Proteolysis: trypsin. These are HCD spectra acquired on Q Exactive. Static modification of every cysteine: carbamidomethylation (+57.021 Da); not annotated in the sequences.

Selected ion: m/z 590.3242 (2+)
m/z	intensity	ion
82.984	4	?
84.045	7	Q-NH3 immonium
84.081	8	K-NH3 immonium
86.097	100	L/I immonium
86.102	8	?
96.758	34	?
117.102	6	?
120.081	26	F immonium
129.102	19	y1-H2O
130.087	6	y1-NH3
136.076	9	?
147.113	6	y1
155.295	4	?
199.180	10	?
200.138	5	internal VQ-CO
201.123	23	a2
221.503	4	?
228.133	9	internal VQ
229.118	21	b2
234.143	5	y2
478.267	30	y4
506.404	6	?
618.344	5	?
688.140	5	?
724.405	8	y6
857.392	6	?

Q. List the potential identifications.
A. DIVQFVPFSK
Chance of being right: 99%
Other possibilities: n/a